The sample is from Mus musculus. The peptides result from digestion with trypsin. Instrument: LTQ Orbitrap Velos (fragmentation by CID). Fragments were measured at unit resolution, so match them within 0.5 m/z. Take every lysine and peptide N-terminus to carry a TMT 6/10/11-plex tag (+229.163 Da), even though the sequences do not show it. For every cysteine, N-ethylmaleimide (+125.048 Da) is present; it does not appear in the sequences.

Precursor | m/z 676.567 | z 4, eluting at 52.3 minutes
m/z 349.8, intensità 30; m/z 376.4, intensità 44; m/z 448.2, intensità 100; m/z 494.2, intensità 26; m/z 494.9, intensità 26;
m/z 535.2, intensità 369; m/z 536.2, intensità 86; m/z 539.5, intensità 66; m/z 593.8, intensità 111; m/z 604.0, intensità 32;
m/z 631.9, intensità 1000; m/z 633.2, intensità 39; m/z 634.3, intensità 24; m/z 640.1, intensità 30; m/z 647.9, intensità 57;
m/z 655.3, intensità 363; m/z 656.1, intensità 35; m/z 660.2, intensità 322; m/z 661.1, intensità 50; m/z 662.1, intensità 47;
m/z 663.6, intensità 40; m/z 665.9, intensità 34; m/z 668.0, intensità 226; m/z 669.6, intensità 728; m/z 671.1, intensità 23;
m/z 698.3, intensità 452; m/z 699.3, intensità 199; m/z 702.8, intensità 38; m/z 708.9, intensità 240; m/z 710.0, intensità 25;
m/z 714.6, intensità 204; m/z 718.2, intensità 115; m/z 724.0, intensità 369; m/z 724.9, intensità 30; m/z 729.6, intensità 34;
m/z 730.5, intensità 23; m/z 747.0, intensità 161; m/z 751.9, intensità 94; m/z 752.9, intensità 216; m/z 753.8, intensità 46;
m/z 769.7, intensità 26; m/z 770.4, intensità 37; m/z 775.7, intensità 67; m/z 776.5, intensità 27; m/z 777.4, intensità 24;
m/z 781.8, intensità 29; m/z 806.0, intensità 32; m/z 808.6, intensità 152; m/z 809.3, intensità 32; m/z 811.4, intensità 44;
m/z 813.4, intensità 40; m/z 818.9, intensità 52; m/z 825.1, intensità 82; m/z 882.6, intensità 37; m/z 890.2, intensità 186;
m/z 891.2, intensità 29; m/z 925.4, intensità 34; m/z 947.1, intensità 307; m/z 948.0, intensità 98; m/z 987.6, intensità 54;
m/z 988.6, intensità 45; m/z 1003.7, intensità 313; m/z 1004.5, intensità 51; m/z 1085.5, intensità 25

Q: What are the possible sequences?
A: CHEHYTTEFLYNLYSSEGR (99%)

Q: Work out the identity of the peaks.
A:
y4	448.2
y5 +S	535.2
y6 +Y	698.3
y7 +L	811.4
y8 +N	925.4
b9++	751.9
b10++ +L	808.6
b11++ +Y	890.2
b11+++	593.8
b12++ +N	947.1
b12+++	631.9
b13++ +L	1003.7
b13+++	669.6
b15+++ +YS	752.9
b17+++ +SE	825.1
b14+++ or b3	724.0
y5 M+1	536.2
y6 M+1	699.3